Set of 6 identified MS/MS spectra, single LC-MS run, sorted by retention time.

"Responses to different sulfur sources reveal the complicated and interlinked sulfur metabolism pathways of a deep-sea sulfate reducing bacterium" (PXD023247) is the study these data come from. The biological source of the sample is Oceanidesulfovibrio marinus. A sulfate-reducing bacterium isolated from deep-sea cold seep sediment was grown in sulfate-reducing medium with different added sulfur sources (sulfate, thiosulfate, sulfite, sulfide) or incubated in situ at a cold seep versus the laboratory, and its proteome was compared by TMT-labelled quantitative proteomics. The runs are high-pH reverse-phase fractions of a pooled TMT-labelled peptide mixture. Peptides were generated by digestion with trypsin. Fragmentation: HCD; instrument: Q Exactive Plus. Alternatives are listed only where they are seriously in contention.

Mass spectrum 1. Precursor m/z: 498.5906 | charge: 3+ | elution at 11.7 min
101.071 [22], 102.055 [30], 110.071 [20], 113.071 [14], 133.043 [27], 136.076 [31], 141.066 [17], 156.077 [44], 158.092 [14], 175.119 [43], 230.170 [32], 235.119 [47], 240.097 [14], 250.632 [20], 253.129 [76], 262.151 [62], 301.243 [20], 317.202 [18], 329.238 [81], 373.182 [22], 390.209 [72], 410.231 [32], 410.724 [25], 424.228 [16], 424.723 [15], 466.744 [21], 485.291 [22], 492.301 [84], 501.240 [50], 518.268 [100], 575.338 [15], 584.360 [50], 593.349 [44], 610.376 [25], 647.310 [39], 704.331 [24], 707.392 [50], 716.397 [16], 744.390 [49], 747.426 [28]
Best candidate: [TMT6plex]-VYTNT[Dehydrated]GEQQSR
Chance of being right: 90%
Other candidates: -
Explained intensity: 62% | Residues the ladder does not order: none
Identified fragments:
175.119 y1+ +R
262.151 y2+ +S
390.209 y3+ +Q
518.268 y4+ +Q
647.310 y5+ +E
704.331 y6+ +G
329.238 b1+ +[TMT6plex]-V
492.301 b2+ +Y
593.349 b3+ +T
707.392 b4+ +N
158.092 y1-NH3+
373.182 y3-NH3+
501.240 y4-NH3+
250.632 y4-H2O++
575.338 b3-H2O+
301.243 a1+
113.071 internal T[Dehydrated]G-CO
141.066 internal T[Dehydrated]G
101.071 imm(Q)
102.055 imm(E)
136.076 imm(Y)
230.170 cleaved tag

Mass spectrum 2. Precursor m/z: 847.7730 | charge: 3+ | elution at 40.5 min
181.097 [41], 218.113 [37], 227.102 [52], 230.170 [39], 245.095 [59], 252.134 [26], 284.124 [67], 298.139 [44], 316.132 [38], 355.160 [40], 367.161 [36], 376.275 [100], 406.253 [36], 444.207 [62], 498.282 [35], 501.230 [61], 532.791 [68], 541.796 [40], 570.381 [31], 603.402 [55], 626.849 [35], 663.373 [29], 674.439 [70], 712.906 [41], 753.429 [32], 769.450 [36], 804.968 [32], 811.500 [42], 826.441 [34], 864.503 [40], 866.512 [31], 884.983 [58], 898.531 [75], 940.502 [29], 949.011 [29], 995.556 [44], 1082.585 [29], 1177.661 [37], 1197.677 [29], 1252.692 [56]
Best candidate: M[Oxidation]PADTLQC[Carbamidomethyl]ALVQAEVSHANIK[TMT6plex]
Chance of being right: 95%
Other candidates: -
Explained intensity: 56% | Residues the ladder does not order: M1-P2, D4-L6, A13-V15, N19-I20
Identified fragments:
376.275 y1+ +K[TMT6plex]
603.402 y3+ +NI
674.439 y4+ +A
811.500 y5+ +H
406.253 y5++
898.531 y6+ +S
1197.677 y9+ +AEV
663.373 y10++ +Q
712.906 y11++ +V
769.450 y12++ +L
804.968 y13++ +A
884.983 y14++ +C[Carbamidomethyl]
949.011 y15++ +Q
245.095 b2+ +M[Oxidation]P
316.132 b3+ +A
940.502 y15-NH3++
181.097 b2-CH4SO+
252.134 b3-CH4SO+
367.161 b4-CH4SO+
826.441 precursor-CH4SO+++
284.124 internal PAD
230.170 cleaved tag

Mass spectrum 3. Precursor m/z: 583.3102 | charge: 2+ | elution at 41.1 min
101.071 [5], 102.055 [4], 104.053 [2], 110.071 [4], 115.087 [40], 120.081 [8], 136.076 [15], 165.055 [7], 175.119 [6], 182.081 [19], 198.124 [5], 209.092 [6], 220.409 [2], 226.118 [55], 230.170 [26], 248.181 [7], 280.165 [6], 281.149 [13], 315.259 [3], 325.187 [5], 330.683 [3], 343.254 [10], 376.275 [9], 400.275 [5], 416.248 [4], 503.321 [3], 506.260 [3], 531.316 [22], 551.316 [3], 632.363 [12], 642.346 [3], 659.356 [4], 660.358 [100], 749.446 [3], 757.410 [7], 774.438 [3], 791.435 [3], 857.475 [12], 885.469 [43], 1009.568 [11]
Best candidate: [TMT6plex]-LGMEPQVY
Chance of being right: 99%
Other candidates: -
Explained intensity: 74% | Residues the ladder does not order: none
Identified fragments:
182.081 y1+ +Y
281.149 y2+ +V
506.260 y4+ +PQ
343.254 b1+ +[TMT6plex]-L
400.275 b2+ +G
531.316 b3+ +M
660.358 b4+ +E
757.410 b5+ +P
885.469 b6+ +Q
642.346 b4-H2O+
315.259 a1+
503.321 a3+
632.363 a4+
857.475 a6+
198.124 internal PQ-CO
226.118 internal PQ
325.187 internal PQV
101.071 imm(Q)
102.055 imm(E)
104.053 imm(M)
136.076 imm(Y)
230.170 cleaved tag

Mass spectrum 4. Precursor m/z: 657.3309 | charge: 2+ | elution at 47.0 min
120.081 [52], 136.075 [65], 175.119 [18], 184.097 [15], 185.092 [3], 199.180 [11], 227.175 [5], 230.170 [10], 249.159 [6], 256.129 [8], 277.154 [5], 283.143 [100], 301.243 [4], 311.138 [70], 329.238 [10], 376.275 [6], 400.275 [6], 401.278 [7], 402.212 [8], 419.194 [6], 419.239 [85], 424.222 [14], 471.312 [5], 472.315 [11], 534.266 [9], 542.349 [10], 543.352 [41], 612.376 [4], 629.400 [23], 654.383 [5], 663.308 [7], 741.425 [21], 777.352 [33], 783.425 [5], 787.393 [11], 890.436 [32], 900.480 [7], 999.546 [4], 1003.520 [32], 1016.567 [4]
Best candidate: FYLLNEDPFR
Chance of being right: 99%
Other candidates: -
Explained intensity: 71% | Protein: Porin family protein (DQK91_12955, A0A6P1ZGC4) | Residues: 102-111 | Residues the ladder does not order: F1-Y2, P8-F9
Identified fragments:
175.119 y1+ +R
419.239 y3+ +PF
534.266 y4+ +D
663.308 y5+ +E
777.352 y6+ +N
890.436 y7+ +L
1003.520 y8+ +L
311.138 b2+ +FY
424.222 b3+ +L
402.212 y3-NH3+
283.143 a2+
199.180 internal LL-CO
227.175 internal LL
249.159 internal YL-CO
277.154 internal YL
120.081 imm(F)
136.075 imm(Y)

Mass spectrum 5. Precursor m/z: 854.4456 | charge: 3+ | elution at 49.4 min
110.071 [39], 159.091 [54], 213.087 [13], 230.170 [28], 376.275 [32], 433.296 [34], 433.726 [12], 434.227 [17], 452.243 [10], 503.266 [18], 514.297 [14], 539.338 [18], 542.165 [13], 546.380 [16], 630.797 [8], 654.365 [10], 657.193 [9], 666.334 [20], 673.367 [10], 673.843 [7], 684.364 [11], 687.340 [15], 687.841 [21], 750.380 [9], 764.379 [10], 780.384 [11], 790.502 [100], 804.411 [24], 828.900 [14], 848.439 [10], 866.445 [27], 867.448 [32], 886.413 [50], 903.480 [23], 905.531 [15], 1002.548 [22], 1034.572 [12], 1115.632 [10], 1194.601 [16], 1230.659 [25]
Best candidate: [TMT6plex]-ASDLGMVVIDHC[Carbamidomethyl]EDPFLGK[TMT6plex]
Chance of being right: 99%
Other candidates: -
Explained intensity: 69% | Protein: Dihydroorotase (pyrC, A0ABX6NHQ6) | Residues: 170-188 | Residues the ladder does not order: A1-D3, L4-G5, P15-F16
Identified fragments:
376.275 y1+ +K[TMT6plex]
433.296 y2+ +G
546.380 y3+ +L
790.502 y5+ +PF
905.531 y6+ +D
1034.572 y7+ +E
1194.601 y8+ +C[Carbamidomethyl]
666.334 y9++ +H
780.384 y11++ +ID
503.266 b3+ +[TMT6plex]-ASD
673.367 b5+ +LG
804.411 b6+ +M
903.480 b7+ +V
1002.548 b8+ +V
1115.632 b9+ +I
1230.659 b10+ +D
684.364 b11++ +H
764.379 b12++ +C[Carbamidomethyl]
828.900 b13++ +E
886.413 b14++ +D
848.439 precursor-H2O+++
213.087 internal DP
542.165 internal DHC[Carbamidomethyl]E
110.071 imm(H)
230.170 cleaved tag

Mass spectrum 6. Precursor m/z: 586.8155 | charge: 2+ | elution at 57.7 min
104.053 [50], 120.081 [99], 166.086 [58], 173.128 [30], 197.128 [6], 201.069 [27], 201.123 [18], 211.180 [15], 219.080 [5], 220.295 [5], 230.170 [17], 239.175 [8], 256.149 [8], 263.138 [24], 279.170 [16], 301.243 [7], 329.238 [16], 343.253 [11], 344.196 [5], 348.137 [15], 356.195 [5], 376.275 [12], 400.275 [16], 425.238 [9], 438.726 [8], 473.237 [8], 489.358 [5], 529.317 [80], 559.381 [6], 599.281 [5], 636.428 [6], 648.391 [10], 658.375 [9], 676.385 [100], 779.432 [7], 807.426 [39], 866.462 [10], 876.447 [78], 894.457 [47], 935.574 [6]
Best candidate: [TMT6plex]-VAEFMSLF
Chance of being right: 99%
Other candidates: -
Explained intensity: 81% | Protein: Periplasmic [NiFe] hydrogenase large subunit (DQK91_07035, A0A6P1ZIP9) | Residues: 242-249 | Residues the ladder does not order: none
Identified fragments:
166.086 y1+ +F
279.170 y2+ +L
329.238 b1+ +[TMT6plex]-V
400.275 b2+ +A
529.317 b3+ +E
676.385 b4+ +F
807.426 b5+ +M
894.457 b6+ +S
658.375 b4-H2O+
876.447 b6-H2O+
301.243 a1+
648.391 a4+
779.432 a5+
866.462 a6+
173.128 internal SL-CO
201.069 internal MS-H2O
201.123 internal SL
219.080 internal MS
104.053 imm(M)
120.081 imm(F)
230.170 cleaved tag